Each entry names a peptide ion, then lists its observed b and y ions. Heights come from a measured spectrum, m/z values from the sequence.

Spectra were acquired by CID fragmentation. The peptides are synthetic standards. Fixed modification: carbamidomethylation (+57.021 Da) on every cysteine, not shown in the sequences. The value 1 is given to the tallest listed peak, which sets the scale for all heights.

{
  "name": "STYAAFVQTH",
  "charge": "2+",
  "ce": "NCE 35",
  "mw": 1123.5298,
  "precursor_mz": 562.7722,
  "peaks": [
  {"productMz": 189.087, "height": 0.079, "label": "b(2)"},
  {"productMz": 257.124, "height": 0.066, "label": "y(2)"},
  {"productMz": 352.150, "height": 0.145, "label": "b(3)"},
  {"productMz": 385.183, "height": 0.329, "label": "y(3)"},
  {"productMz": 387.201, "height": 0.039, "label": "y(7)²⁺"},
  {"productMz": 423.187, "height": 0.342, "label": "b(4)"},
  {"productMz": 468.732, "height": 0.724, "label": "y(8)²⁺"},
  {"productMz": 484.251, "height": 0.619, "label": "y(4)"},
  {"productMz": 494.225, "height": 0.395, "label": "b(5)"},
  {"productMz": 519.256, "height": 0.039, "label": "y(9)²⁺"},
  {"productMz": 631.320, "height": 1.000, "label": "y(5)"},
  {"productMz": 641.293, "height": 0.263, "label": "b(6)"},
  {"productMz": 702.357, "height": 0.737, "label": "y(6)"},
  {"productMz": 740.361, "height": 0.237, "label": "b(7)"},
  {"productMz": 773.394, "height": 0.408, "label": "y(7)"},
  {"productMz": 868.420, "height": 0.079, "label": "b(8)"},
  {"productMz": 936.457, "height": 0.329, "label": "y(8)"},
  {"productMz": 969.468, "height": 0.039, "label": "b(9)"}
]
}

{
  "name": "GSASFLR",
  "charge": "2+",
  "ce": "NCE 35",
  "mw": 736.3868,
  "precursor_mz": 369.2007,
  "peaks": [
  {"productMz": 145.061, "height": 0.260, "label": "b(2)"},
  {"productMz": 175.119, "height": 0.150, "label": "y(1)"},
  {"productMz": 216.098, "height": 0.100, "label": "b(3)"},
  {"productMz": 288.203, "height": 0.270, "label": "y(2)"},
  {"productMz": 297.174, "height": 0.330, "label": "y(5)²⁺"},
  {"productMz": 303.130, "height": 0.330, "label": "b(4)"},
  {"productMz": 340.690, "height": 0.100, "label": "y(6)²⁺"},
  {"productMz": 435.271, "height": 0.550, "label": "y(3)"},
  {"productMz": 450.198, "height": 0.110, "label": "b(5)"},
  {"productMz": 522.303, "height": 0.890, "label": "y(4)"},
  {"productMz": 563.282, "height": 0.120, "label": "b(6)"},
  {"productMz": 593.341, "height": 1.000, "label": "y(5)"}
]
}

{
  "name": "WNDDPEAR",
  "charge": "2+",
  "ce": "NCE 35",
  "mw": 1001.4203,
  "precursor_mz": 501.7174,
  "peaks": [
  {"productMz": 175.119, "height": 0.074, "label": "y(1)"},
  {"productMz": 246.156, "height": 0.185, "label": "y(2)"},
  {"productMz": 301.130, "height": 0.296, "label": "b(2)"},
  {"productMz": 416.156, "height": 0.111, "label": "b(3)"},
  {"productMz": 472.251, "height": 1.000, "label": "y(4)"},
  {"productMz": 531.183, "height": 0.296, "label": "b(4)"},
  {"productMz": 587.278, "height": 0.259, "label": "y(5)"},
  {"productMz": 702.305, "height": 0.926, "label": "y(6)"},
  {"productMz": 757.279, "height": 0.111, "label": "b(6)"},
  {"productMz": 816.348, "height": 0.185, "label": "y(7)"},
  {"productMz": 828.316, "height": 0.037, "label": "b(7)"}
]
}

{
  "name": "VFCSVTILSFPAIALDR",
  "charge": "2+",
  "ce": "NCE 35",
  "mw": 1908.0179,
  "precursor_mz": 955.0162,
  "peaks": [
  {"productMz": 290.146, "height": 0.010, "label": "y(2)"},
  {"productMz": 403.230, "height": 0.020, "label": "y(3)"},
  {"productMz": 407.175, "height": 0.030, "label": "b(3)"},
  {"productMz": 451.758, "height": 0.020, "label": "y(8)²⁺"},
  {"productMz": 474.267, "height": 0.150, "label": "y(4)"},
  {"productMz": 494.207, "height": 0.030, "label": "b(4)"},
  {"productMz": 495.274, "height": 0.040, "label": "y(9)²⁺"},
  {"productMz": 551.816, "height": 0.020, "label": "y(10)²⁺"},
  {"productMz": 587.351, "height": 0.060, "label": "y(5)"},
  {"productMz": 593.275, "height": 0.060, "label": "b(5)"},
  {"productMz": 608.358, "height": 0.030, "label": "y(11)²⁺"},
  {"productMz": 658.388, "height": 0.060, "label": "y(6)"},
  {"productMz": 658.882, "height": 0.020, "label": "y(12)²⁺"},
  {"productMz": 694.323, "height": 0.050, "label": "b(6)"},
  {"productMz": 708.417, "height": 0.050, "label": "y(13)²⁺"},
  {"productMz": 755.441, "height": 0.790, "label": "y(7)"},
  {"productMz": 807.407, "height": 0.150, "label": "b(7)"},
  {"productMz": 831.948, "height": 0.130, "label": "y(15)²⁺"},
  {"productMz": 902.509, "height": 1.000, "label": "y(8)"},
  {"productMz": 905.482, "height": 0.170, "label": "y(16)²⁺"},
  {"productMz": 920.491, "height": 0.180, "label": "b(8)"},
  {"productMz": 989.541, "height": 0.910, "label": "y(9)"},
  {"productMz": 1007.523, "height": 0.100, "label": "b(9)"},
  {"productMz": 1102.625, "height": 0.700, "label": "y(10)"},
  {"productMz": 1154.591, "height": 0.080, "label": "b(10)"},
  {"productMz": 1215.710, "height": 0.150, "label": "y(11)"},
  {"productMz": 1316.757, "height": 0.300, "label": "y(12)"},
  {"productMz": 1322.681, "height": 0.050, "label": "b(12)"},
  {"productMz": 1415.826, "height": 0.030, "label": "y(13)"},
  {"productMz": 1435.765, "height": 0.050, "label": "b(13)"},
  {"productMz": 1502.858, "height": 0.070, "label": "y(14)"},
  {"productMz": 1506.802, "height": 0.010, "label": "b(14)"},
  {"productMz": 1619.887, "height": 0.030, "label": "b(15)"},
  {"productMz": 1734.913, "height": 0.020, "label": "b(16)"}
]
}

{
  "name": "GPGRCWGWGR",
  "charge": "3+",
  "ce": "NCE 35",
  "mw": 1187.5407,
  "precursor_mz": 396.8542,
  "peaks": [
  {"productMz": 155.081, "height": 0.040, "label": "b(2)"},
  {"productMz": 209.614, "height": 0.010, "label": "y(3)²⁺"},
  {"productMz": 232.140, "height": 0.110, "label": "y(2)"},
  {"productMz": 238.124, "height": 0.010, "label": "y(4)²⁺"},
  {"productMz": 264.621, "height": 0.020, "label": "b(5)²⁺"},
  {"productMz": 331.164, "height": 0.010, "label": "y(5)²⁺"},
  {"productMz": 357.661, "height": 0.240, "label": "b(6)²⁺"},
  {"productMz": 368.204, "height": 0.030, "label": "b(4)"},
  {"productMz": 386.171, "height": 0.120, "label": "b(7)²⁺"},
  {"productMz": 418.220, "height": 0.190, "label": "y(3)"},
  {"productMz": 475.241, "height": 0.320, "label": "y(4)"},
  {"productMz": 479.211, "height": 0.060, "label": "b(8)²⁺"},
  {"productMz": 489.230, "height": 0.030, "label": "y(7)²⁺"},
  {"productMz": 517.740, "height": 1.000, "label": "y(8)²⁺"},
  {"productMz": 528.235, "height": 0.020, "label": "b(5)"},
  {"productMz": 566.267, "height": 0.020, "label": "y(9)²⁺"},
  {"productMz": 661.320, "height": 0.020, "label": "y(5)"},
  {"productMz": 714.314, "height": 0.010, "label": "b(6)"},
  {"productMz": 771.336, "height": 0.010, "label": "b(7)"}
]
}

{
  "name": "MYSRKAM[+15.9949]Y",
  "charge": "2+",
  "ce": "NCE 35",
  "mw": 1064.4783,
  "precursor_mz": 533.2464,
  "peaks": [
  {"productMz": 182.081, "height": 0.167, "label": "y(1)"},
  {"productMz": 329.117, "height": 0.083, "label": "y(2)"},
  {"productMz": 442.710, "height": 1.000, "label": "b(7)²⁺"},
  {"productMz": 737.376, "height": 0.167, "label": "b(6)"},
  {"productMz": 771.382, "height": 0.083, "label": "y(6)"},
  {"productMz": 884.412, "height": 0.167, "label": "b(7)"},
  {"productMz": 934.445, "height": 0.083, "label": "y(7)"}
]
}

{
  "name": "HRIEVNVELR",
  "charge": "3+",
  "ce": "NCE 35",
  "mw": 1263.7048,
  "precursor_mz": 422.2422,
  "peaks": [
  {"productMz": 147.587, "height": 0.027, "label": "b(2)²⁺"},
  {"productMz": 175.119, "height": 0.080, "label": "y(1)"},
  {"productMz": 204.129, "height": 0.013, "label": "b(3)²⁺"},
  {"productMz": 258.661, "height": 0.053, "label": "y(4)²⁺"},
  {"productMz": 268.651, "height": 0.373, "label": "b(4)²⁺"},
  {"productMz": 288.203, "height": 0.560, "label": "y(2)"},
  {"productMz": 294.167, "height": 0.080, "label": "b(2)"},
  {"productMz": 315.682, "height": 0.027, "label": "y(5)²⁺"},
  {"productMz": 318.185, "height": 0.253, "label": "b(5)²⁺"},
  {"productMz": 365.216, "height": 0.027, "label": "y(6)²⁺"},
  {"productMz": 375.206, "height": 1.000, "label": "b(6)²⁺"},
  {"productMz": 407.251, "height": 0.067, "label": "b(3)"},
  {"productMz": 417.246, "height": 0.773, "label": "y(3)"},
  {"productMz": 424.741, "height": 0.013, "label": "b(7)²⁺"},
  {"productMz": 489.262, "height": 0.200, "label": "b(8)²⁺"},
  {"productMz": 516.314, "height": 0.440, "label": "y(4)"},
  {"productMz": 536.294, "height": 0.187, "label": "b(4)"},
  {"productMz": 545.804, "height": 0.013, "label": "b(9)²⁺"},
  {"productMz": 564.330, "height": 0.147, "label": "y(9)²⁺"},
  {"productMz": 630.357, "height": 0.293, "label": "y(5)"},
  {"productMz": 635.362, "height": 0.187, "label": "b(5)"},
  {"productMz": 729.425, "height": 0.067, "label": "y(6)"},
  {"productMz": 749.405, "height": 0.147, "label": "b(6)"},
  {"productMz": 848.474, "height": 0.027, "label": "b(7)"}
]
}

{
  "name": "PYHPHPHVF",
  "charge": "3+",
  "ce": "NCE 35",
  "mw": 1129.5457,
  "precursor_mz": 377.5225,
  "peaks": [
  {"productMz": 166.086, "height": 0.460, "label": "y(1)"},
  {"productMz": 199.595, "height": 0.010, "label": "b(3)²⁺"},
  {"productMz": 250.137, "height": 0.030, "label": "y(4)²⁺"},
  {"productMz": 261.123, "height": 0.050, "label": "b(2)"},
  {"productMz": 265.155, "height": 0.180, "label": "y(2)"},
  {"productMz": 316.651, "height": 0.250, "label": "b(5)²⁺"},
  {"productMz": 318.666, "height": 0.020, "label": "y(5)²⁺"},
  {"productMz": 365.177, "height": 0.030, "label": "b(6)²⁺"},
  {"productMz": 367.193, "height": 0.590, "label": "y(6)²⁺"},
  {"productMz": 398.182, "height": 0.290, "label": "b(3)"},
  {"productMz": 433.706, "height": 0.840, "label": "b(7)²⁺"},
  {"productMz": 435.722, "height": 0.100, "label": "y(7)²⁺"},
  {"productMz": 483.241, "height": 1.000, "label": "b(8)²⁺"},
  {"productMz": 495.235, "height": 0.010, "label": "b(4)"},
  {"productMz": 499.266, "height": 0.290, "label": "y(4)"},
  {"productMz": 517.254, "height": 0.210, "label": "y(8)²⁺"},
  {"productMz": 632.294, "height": 0.070, "label": "b(5)"},
  {"productMz": 636.325, "height": 0.020, "label": "y(5)"},
  {"productMz": 733.378, "height": 0.050, "label": "y(6)"}
]
}

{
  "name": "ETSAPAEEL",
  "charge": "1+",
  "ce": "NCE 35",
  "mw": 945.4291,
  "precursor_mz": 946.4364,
  "peaks": [
  {"productMz": 557.257, "height": 0.040, "label": "b(6)"},
  {"productMz": 558.277, "height": 1.000, "label": "y(5)"},
  {"productMz": 629.314, "height": 0.160, "label": "y(6)"},
  {"productMz": 686.299, "height": 0.110, "label": "b(7)"},
  {"productMz": 716.346, "height": 0.100, "label": "y(7)"},
  {"productMz": 815.342, "height": 0.230, "label": "b(8)"},
  {"productMz": 817.394, "height": 0.020, "label": "y(8)"}
]
}